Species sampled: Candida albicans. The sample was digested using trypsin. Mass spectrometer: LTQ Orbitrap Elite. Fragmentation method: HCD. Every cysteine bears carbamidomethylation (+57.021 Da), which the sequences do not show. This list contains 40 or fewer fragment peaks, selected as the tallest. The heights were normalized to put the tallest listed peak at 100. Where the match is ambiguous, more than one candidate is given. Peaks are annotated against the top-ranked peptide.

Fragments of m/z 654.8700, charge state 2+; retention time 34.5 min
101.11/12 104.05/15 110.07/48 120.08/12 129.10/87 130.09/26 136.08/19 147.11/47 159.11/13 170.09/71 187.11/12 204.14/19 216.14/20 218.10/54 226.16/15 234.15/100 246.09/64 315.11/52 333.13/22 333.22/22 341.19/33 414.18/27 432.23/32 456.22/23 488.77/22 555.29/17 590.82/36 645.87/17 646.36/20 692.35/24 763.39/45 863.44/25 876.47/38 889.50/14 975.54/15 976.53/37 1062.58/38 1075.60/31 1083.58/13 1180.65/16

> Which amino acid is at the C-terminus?
Lysine, i.e. K.

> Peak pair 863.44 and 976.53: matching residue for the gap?
Gap 113.09: leucine or isoleucine (L/I), residue mass 113.08.

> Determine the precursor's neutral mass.
Take the m/z, subtract 1.00728, multiply what remains by 2, and you get 1307.725 Da.

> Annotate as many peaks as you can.
101.11 a1+; 110.07 imm(H); 129.10 y1-H2O+; 130.09 y1-NH3+; 147.11 y1+; 159.11 internal-VS-CO; 187.11 internal-VS; 216.14 y2-H2O+; 226.16 b2+; 234.15 y2+; 333.22 y3+; 432.23 b8++; 488.77 b9++; 590.82 y11++; 645.87 precursor-H2O++; 646.36 precursor-NH3++; 863.44 b8+; 889.50 y8+; 976.53 b9+; 1075.60 b10+; 1083.58 y10+; 1180.65 y11+

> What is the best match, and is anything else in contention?
KPGHSLNELVSK
Reliability: almost certain, 99%
Also possible: none close

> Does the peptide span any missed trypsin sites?
Zero.

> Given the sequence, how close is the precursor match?
A theoretical m/z of 654.8672 puts the error at +4.4 ppm.